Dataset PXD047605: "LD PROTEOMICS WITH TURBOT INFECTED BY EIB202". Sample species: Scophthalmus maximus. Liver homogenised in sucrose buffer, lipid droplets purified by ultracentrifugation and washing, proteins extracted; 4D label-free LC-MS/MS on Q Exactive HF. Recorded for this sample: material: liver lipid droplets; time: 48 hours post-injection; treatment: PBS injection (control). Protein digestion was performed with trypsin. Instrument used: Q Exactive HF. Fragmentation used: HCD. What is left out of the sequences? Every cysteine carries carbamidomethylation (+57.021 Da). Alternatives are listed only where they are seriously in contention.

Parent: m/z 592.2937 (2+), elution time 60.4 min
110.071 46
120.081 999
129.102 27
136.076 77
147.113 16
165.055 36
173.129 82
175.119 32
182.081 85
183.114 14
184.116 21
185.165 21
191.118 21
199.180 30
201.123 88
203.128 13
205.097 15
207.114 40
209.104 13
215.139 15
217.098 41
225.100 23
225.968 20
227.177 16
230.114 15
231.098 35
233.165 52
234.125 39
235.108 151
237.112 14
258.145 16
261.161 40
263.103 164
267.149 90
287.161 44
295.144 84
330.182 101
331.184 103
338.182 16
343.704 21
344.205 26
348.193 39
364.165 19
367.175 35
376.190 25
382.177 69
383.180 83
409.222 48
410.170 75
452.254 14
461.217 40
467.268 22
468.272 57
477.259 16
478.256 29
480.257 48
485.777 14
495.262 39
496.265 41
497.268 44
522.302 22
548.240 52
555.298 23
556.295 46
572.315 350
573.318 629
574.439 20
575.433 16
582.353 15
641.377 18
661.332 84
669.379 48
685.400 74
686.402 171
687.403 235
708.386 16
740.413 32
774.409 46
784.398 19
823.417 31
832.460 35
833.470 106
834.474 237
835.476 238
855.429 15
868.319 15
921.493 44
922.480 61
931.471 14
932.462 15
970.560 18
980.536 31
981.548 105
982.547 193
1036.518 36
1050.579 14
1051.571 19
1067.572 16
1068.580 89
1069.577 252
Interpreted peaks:
110.07	H immonium
120.08	F immonium
136.08	Y immonium
182.08	y1
235.11	a2
263.10	b2
338.18	internal LSH
367.18	internal SHAA
376.19	internal DFL
382.18	a3
409.22	internal LSHA
410.17	b3
461.22	y4
548.24	y5
661.33	y6
774.41	y7
921.49	y8
931.47	b8
1036.52	y9
Best candidate: FDFLLSHAAY
Match probability: 95%
Modifications: none
Formula: C58H78N12O15
Error: +1.6 ppm
Share of listed intensity explained: 30%
Backbone bonds with an ion: 8 of 9
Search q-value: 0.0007
Specificity: one end was not made by the enzyme
Residues the ladder does not order: H7-A8